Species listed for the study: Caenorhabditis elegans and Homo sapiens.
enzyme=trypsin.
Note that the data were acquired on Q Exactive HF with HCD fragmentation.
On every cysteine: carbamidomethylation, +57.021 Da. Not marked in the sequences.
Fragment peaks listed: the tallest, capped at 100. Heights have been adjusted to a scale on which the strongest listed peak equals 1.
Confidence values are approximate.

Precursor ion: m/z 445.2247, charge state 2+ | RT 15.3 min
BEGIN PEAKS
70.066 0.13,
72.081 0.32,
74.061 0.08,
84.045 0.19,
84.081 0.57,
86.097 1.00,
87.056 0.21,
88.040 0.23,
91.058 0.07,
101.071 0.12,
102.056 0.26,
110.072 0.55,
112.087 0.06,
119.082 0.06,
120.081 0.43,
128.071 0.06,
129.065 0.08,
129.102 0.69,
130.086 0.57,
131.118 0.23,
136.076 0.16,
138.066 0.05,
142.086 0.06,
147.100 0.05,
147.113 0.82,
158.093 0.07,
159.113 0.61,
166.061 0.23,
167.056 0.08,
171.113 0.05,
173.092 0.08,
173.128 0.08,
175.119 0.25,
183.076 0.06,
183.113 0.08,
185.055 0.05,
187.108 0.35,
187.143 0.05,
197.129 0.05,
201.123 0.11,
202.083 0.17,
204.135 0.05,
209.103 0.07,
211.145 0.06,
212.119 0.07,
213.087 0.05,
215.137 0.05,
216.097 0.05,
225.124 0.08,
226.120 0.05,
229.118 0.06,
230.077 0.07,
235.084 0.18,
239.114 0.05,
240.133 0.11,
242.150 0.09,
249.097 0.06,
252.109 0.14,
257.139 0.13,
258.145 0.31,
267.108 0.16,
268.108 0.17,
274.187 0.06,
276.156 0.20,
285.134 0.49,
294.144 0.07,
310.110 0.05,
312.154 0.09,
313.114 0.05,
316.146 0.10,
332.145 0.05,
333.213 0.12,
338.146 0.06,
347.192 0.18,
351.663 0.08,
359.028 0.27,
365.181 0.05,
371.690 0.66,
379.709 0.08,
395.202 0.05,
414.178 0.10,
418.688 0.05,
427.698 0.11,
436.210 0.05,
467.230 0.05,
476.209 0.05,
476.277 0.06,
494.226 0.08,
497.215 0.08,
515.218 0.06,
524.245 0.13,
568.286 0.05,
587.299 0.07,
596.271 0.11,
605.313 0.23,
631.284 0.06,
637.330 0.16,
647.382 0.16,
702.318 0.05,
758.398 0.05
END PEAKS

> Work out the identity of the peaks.
y(1) +K (147.113) | y(2) +E (276.156) | y(4) +TV (476.277) | y(5) +E (605.313) | y(6)++ +H (371.690) | b(2) +FH (285.134) | b(3) +E (414.178) | y(1)-H2O (129.102) | y(1)-NH3 (130.086) | y(2)-H2O (258.145) | y(5)-H2O (587.299) | b(4)-H2O (497.215) | a(2) (257.139) | Imm-V (72.081) | Imm-T (74.061) | Imm-E-H2O (84.045) | Imm-K-NH3 (84.081) | Imm-E (102.056) | Imm-H (110.072) | Imm-F (120.081)

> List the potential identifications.
FHETVEK - 0.99

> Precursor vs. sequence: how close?
Error in ppm: +0.8 (calculated m/z 445.2243).

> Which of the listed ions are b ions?
b2 and b3.

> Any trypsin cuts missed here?
No missed sites.

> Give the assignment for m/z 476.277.
At m/z 476.277: y(4), corresponding to the last 4 residues (TVEK), charge 1+.